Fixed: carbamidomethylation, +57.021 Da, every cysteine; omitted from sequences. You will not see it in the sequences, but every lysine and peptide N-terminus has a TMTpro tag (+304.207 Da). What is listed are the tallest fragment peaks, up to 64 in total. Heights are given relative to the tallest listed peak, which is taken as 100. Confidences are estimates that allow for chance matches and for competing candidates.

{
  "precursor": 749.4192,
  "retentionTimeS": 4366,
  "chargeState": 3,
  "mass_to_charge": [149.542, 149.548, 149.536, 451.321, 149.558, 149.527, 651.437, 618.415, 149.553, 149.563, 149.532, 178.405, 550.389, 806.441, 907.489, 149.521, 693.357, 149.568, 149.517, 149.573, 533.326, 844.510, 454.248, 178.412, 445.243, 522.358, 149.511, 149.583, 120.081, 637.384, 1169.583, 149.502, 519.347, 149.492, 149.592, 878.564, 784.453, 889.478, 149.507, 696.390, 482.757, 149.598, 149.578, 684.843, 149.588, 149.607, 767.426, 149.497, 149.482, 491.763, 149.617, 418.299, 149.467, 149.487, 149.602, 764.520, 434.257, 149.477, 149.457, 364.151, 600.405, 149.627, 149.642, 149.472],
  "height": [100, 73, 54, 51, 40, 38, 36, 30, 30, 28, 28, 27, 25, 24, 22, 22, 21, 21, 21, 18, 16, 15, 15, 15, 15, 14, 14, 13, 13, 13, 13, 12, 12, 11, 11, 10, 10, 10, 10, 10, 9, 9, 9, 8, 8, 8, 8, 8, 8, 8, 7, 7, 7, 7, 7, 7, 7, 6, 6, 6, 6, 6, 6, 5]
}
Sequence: EVCITFDQANLTVK 99%
Modified residues: only the fixed ones
Molecular formula: C87[13C]14H166N20[15N]4O30S
Intensity explained: 23%
Bond coverage: 11 of 13
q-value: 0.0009
From protein: Galectin-1 (LGALS1, P09382)
Protein's organism: Homo sapiens
Precursor neutral mass: 2245.236 Da
Specificity: one end was not made by the enzyme
Order taken from the database: F6-D7, Q8-A9
Identified fragments:
m/z 120.08: imm. F
m/z 364.15: int TFD
m/z 434.26: b(1)
m/z 451.32: y(1)
m/z 533.33: b(2)
m/z 550.39: y(2)
m/z 651.44: y(3)
m/z 693.36: b(3)
m/z 764.52: y(4)
m/z 806.44: b(4)
m/z 878.56: y(5)
m/z 889.48: b(5)-H2O
m/z 907.49: b(5)
m/z 1169.58: b(7)

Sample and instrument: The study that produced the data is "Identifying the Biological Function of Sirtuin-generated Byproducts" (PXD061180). Source organism: Homo sapiens. Conditions of this sample: strain: HCT116; material: cell lysate; extract: soluble fraction after 48-58 °C heat gradient; multiplexed treatments: water control, O-acetyl-ADP-ribose, ADP-ribose, nicotinamide, NAD, AMP (1 mM each). The proteins were cleaved with trypsin. Acquired on Orbitrap Fusion Lumos with HCD.